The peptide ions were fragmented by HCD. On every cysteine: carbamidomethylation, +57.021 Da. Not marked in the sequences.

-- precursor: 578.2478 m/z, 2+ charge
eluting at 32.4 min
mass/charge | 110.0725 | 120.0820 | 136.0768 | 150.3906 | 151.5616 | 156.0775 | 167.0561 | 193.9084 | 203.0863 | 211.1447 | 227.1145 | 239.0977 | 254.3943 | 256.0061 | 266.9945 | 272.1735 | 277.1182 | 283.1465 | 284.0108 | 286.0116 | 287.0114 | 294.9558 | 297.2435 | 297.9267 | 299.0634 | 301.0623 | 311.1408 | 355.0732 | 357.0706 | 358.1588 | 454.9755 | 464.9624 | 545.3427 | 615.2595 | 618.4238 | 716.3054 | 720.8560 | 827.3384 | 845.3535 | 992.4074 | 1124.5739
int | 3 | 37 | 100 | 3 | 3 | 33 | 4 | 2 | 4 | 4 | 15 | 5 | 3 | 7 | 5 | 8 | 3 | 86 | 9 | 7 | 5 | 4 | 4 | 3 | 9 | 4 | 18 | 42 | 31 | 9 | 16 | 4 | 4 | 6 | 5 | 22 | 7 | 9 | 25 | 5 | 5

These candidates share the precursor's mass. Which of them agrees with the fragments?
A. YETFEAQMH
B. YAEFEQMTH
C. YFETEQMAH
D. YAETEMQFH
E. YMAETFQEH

Result: C, YFETEQMAH. Compare the matched b and y ions: 3 for A, 2 for B, 8 for C, 2 for D and 2 for E.

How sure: near certain, 99%
What each peak is: imm(H) 110.07 | imm(F) 120.08 | imm(Y) 136.08 | y1 156.08 | int(MA) 203.09 | y2 227.11 | int(FE) 277.12 | a2 283.15 | b2 311.14 | y3 358.16 | y5 615.26 | y6 716.31 | y7-H2O 827.34 | y7 845.35 | y8 992.41